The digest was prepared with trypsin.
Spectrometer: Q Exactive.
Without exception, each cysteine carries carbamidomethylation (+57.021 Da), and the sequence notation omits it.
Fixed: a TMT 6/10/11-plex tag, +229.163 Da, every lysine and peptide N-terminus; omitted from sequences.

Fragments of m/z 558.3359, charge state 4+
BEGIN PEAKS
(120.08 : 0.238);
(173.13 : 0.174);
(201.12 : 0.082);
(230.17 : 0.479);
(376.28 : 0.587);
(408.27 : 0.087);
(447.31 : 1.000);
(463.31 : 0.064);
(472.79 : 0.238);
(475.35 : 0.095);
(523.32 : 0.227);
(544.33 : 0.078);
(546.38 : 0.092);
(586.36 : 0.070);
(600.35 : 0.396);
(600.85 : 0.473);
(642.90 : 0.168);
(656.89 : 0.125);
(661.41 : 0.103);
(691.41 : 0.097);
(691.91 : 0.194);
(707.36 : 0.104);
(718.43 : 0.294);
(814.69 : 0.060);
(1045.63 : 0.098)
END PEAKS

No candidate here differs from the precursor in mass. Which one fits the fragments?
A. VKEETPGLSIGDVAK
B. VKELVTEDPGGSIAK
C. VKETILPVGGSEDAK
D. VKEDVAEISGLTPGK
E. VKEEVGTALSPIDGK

Choice A, VKEETPGLSIGDVAK.

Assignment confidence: very strong, 99%
Assigned peaks:
376.28 → y1
447.31 → y2
546.38 → y3
661.41 → y4
718.43 → y5
408.27 → b3 2+
472.79 → b4 2+
1045.63 → b5
523.32 → b5 2+
600.35 → b7 2+
656.89 → b8 2+
691.41 → b9-H2O 2+
173.13 → internal LS-CO
201.12 → internal LS
230.17 → intact tag
600.85 → b7 2+ isotope